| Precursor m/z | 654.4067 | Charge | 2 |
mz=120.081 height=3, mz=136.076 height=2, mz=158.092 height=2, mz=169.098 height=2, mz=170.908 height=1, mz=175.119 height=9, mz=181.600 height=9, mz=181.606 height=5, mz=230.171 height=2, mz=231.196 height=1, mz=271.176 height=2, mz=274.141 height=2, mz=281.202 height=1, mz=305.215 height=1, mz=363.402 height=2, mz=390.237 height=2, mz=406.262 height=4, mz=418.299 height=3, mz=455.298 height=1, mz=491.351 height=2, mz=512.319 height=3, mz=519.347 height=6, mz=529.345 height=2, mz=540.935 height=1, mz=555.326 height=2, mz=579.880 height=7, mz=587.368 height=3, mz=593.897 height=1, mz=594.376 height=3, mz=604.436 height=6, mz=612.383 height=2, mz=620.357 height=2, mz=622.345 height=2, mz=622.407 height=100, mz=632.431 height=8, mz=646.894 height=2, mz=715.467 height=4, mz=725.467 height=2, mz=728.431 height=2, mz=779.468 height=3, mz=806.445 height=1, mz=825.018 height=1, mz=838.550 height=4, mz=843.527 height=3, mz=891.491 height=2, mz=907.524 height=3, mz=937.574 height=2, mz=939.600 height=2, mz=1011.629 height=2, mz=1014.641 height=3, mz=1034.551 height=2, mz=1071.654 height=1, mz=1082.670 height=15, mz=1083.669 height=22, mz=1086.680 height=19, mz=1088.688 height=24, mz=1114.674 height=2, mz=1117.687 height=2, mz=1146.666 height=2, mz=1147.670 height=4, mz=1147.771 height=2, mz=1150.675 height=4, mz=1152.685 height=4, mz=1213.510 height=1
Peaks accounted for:
- 175.119: y1
- 529.345: y4
- 406.262: b1
- 519.347: b2
- 632.431: b3
- 779.468: b4
- 907.524: b5
- 158.092: y1-NH3
- 271.176: y2-NH3
- 512.319: y4-NH3
- 612.383: y5-CH4SO
- 725.467: y6-CH4SO
- 838.550: y7-CH4SO
- 715.467: b4-CH4SO
- 843.527: b5-CH4SO
- 491.351: a2
- 604.436: a3
- 622.407: prec-CH4SO^2
- 305.215: whole tag
Candidate: [+304.2071]-TLIM[+15.9949]QLLR [high, 85%]
Modified residues: a TMTpro tag on the N-terminus and oxidation on M4 | Calculated mass: 1306.7967 Da | Share of listed intensity explained: 47% | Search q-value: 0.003 | Precursor neutral mass: 1306.799 Da | Specificity: one end was not made by the enzyme | Residues whose order the peaks leave open: none

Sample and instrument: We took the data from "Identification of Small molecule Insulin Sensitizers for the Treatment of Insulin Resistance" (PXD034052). Taxonomy: Mus musculus. Sample conditions: multiplex: pooled TMTpro-16plex channels of mixed experimental conditions. Proteins were cut into peptides with trypsin. MS/MS on Orbitrap Eclipse, fragmentation by HCD.